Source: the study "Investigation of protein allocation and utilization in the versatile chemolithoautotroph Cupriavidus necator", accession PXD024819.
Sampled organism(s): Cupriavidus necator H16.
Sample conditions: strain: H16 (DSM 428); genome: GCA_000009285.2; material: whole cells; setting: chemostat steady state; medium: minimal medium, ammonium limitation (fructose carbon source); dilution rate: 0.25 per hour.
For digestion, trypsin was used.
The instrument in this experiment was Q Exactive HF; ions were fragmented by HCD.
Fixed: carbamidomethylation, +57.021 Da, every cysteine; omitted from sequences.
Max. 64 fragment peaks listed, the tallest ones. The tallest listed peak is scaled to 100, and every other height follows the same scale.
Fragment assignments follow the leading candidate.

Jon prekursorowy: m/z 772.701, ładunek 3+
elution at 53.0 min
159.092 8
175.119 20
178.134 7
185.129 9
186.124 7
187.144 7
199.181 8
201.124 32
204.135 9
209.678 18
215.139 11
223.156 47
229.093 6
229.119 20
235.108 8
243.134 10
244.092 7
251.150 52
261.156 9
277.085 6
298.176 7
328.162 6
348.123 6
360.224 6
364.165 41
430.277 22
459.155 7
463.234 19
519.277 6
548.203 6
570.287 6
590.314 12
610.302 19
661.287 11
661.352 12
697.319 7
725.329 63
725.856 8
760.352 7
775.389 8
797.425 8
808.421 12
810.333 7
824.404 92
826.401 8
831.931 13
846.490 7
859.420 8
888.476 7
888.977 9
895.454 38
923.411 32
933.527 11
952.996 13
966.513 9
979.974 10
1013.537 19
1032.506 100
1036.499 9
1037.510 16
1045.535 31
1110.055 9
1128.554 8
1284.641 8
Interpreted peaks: b2 185.13, y2-H2O 186.12, y2 204.14, internal NNV 328.16, internal AEM(+15.99) 348.12, y3 364.17, y4 463.23, y5 610.30, b6 661.29, y6 725.33, b7-CH4SO 760.35, y7 824.40, b8-CH4SO 859.42, b8 923.41, b9 1036.50, y9 1037.51
Proposed peptide: LAEM(+15.99)EAYVLENNVVN(+0.98)FVCGK - very high
Bond coverage: 11 of 19; Protein: Trigger factor (tig, Q0KBK5); Organism: Cupriavidus necator; Observed mass: 2315.081 Da